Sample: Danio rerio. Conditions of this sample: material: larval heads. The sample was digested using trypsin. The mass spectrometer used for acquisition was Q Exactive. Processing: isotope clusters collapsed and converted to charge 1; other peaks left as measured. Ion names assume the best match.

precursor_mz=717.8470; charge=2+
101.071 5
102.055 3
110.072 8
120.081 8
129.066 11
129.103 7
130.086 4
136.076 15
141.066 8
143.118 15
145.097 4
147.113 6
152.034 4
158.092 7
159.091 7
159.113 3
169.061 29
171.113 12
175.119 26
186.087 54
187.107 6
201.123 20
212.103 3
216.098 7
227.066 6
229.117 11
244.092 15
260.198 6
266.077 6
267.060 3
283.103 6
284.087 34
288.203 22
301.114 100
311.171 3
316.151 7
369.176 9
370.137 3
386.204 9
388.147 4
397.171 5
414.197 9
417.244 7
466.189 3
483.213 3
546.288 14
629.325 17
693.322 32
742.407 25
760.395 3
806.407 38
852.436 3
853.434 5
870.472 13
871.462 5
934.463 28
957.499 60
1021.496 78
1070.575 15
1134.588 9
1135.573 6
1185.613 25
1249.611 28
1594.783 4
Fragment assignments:
- y1 +R, 175.119
- y2 +I, 288.203
- y3 +E, 417.244
- y4 +E, 546.288
- y5 +M(ox), 693.322
- y6 +I, 806.407
- y7 +Q, 934.463
- y8 +S, 1021.496
- y9 +L, 1134.588
- y10 +D, 1249.611
- b2 +GQ, 186.087
- b3 +D, 301.114
- b4 +L, 414.197
- y5-CH4SO, 629.325
- y6-CH4SO, 742.407
- y7-CH4SO, 870.472
- y8-CH4SO, 957.499
- y9-CH4SO, 1070.575
- y10-CH4SO, 1185.613
- b2-NH3, 169.061
- b3-H2O, 283.103
- b3-NH3, 284.087
- b4-NH3, 397.171
- a2, 158.092
- a4, 386.204
- LS internal, 201.123
- SQ internal, 216.098
- DL internal, 229.117
- QD internal, 244.092
- DLS internal, 316.151
- immonium Q, 101.071
- immonium E, 102.055
Candidates:
#1 GQDLSQIM(ox)EEIR	firm
Molecular formula: C58H99N17O23S
Monoisotopic mass: 1433.6820 Da
Mass error: -1.8 ppm
Share of listed intensity explained: 80%
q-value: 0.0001
Observed mass: 1433.679 Da